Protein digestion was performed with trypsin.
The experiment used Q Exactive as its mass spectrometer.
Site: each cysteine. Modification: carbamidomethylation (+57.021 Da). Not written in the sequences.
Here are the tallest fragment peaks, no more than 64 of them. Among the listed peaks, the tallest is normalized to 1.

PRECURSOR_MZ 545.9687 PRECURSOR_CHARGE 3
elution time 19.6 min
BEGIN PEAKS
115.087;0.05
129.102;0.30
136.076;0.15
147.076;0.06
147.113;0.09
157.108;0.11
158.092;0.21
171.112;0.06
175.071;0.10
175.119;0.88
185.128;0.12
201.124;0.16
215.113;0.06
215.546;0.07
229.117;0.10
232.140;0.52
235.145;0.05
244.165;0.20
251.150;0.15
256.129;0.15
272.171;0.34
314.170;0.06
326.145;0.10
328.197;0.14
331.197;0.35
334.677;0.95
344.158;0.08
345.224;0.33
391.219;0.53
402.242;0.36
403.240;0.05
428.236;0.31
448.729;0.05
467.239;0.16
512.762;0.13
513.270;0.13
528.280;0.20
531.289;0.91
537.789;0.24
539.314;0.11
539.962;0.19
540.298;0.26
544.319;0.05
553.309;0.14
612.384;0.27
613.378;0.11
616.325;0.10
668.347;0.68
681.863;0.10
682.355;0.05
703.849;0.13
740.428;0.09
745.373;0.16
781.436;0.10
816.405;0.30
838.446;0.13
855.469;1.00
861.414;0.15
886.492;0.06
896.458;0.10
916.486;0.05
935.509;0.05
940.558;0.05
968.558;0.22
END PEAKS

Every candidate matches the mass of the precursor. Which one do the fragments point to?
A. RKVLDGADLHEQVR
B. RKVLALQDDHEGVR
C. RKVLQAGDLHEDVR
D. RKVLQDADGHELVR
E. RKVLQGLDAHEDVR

A, i.e. RKVLDGADLHEQVR. Ion matches (b and y): 16 for A, 2 for B, 2 for C, 5 for D and 2 for E.

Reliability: near certain
Peak assignments:
| m/z | ion |
|---|---|
| 157.108 | y1-H2O |
| 158.092 | y1-NH3 |
| 175.119 | y1 |
| 201.124 | internal LD-CO |
| 229.117 | internal LD |
| 251.150 | internal LH |
| 334.677 | y5^2 |
| 391.219 | y6^2 |
| 402.242 | y3 |
| 428.236 | b8^2 |
| 448.729 | y7^2 |
| 512.762 | y9^2 |
| 531.289 | y4 |
| 539.962 | precursor-H2O^3 |
| 540.298 | precursor-NH3^3 |
| 553.309 | b10^2 |
| 612.384 | b5 |
| 668.347 | y5 |
| 681.863 | b12^2 |
| 781.436 | y6 |
| 838.446 | b8-NH3 |
| 855.469 | b8 |
| 896.458 | y7 |
| 940.558 | a9 |
| 968.558 | b9 |